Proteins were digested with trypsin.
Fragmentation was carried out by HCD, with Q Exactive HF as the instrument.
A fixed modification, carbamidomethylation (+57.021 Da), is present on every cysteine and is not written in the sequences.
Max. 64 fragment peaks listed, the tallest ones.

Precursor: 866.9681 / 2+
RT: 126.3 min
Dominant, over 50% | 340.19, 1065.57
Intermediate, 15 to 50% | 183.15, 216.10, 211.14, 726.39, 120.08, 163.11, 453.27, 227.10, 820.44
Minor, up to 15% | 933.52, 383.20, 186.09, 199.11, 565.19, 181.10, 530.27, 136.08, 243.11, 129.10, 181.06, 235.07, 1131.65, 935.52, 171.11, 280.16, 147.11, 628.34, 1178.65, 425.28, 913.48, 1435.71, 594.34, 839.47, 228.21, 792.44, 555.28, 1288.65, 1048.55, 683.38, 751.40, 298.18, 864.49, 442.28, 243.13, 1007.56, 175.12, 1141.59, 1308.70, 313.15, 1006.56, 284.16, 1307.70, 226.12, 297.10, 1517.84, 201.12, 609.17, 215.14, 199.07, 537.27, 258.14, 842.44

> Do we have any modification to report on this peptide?
No modification to report.

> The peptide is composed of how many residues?
Length: 15 residues.

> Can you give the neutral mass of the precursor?
Applying (m/z − 1.00728) × 2 yields 1731.922 Da.

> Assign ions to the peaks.
y3 +HLN at 383.20; y4 +F at 530.27; y6 +PV at 726.39; y7 +L at 839.47; y9 +PE at 1065.57; y10 +I at 1178.65; y11 +E at 1307.70; y13 +PI at 1517.84; b2 +SQ at 216.10; b3 +P at 313.15; b5 +IE at 555.28; y9-NH3 at 1048.55; b2-NH3 at 199.07; b5-H2O at 537.27; PIE internal at 340.19; PIEI internal at 453.27; PVFHL internal at 594.34; PELPVF internal at 683.38; immonium F at 120.08; y11+i at 1308.70

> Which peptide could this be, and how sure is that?
SQPIEIPELPVFHLN - confident, 99%

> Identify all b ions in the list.
b2, b3 and b5.

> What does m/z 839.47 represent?
The ion observed at m/z 839.47 is y7. It represents the last 7 residues (LPVFHLN), charge 1+.